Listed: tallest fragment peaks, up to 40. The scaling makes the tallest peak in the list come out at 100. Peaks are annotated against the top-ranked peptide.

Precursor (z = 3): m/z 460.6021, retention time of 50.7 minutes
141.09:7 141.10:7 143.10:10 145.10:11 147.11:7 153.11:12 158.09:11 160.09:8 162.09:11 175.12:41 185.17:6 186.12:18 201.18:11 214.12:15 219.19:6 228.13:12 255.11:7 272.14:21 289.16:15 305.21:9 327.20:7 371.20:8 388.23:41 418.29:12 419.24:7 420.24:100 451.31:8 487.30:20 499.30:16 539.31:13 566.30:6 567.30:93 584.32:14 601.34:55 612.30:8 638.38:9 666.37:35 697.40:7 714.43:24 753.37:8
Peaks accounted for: 175.12 y1; 289.16 y2; 388.23 y3; 487.30 y4; 601.34 y5; 714.43 y6; 420.24 b1; 567.30 b2; 666.37 b3; 158.09 y1-NH3; 272.14 y2-NH3; 371.20 y3-NH3; 584.32 y5-NH3; 697.40 y6-NH3; 539.31 a2; 638.38 a3; 186.12 int(NV-CO); 214.12 int(NV); 228.13 int(IN); 327.20 int(VIN)
Best hit: [iTRAQ8plex]-N[Deamidated]FVINVVNR (99%)
Elemental formula: C55[13C]7H102N17[15N]O17; Share of listed intensity explained: 76%; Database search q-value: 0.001; Protein: Collagen alpha-2(VI) chain (COL6A2, P12110); Position in protein: 636-644; Protein's organism: Homo sapiens; Neutral mass: 1378.784 Da; Residues whose order the peaks leave open: none

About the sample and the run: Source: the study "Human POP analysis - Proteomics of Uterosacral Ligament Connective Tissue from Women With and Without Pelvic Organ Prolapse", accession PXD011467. Derived from Homo sapiens. Experimental condition: material: uterosacral ligament connective tissue. Proteolysis was carried out with trypsin. The data come from Q Exactive.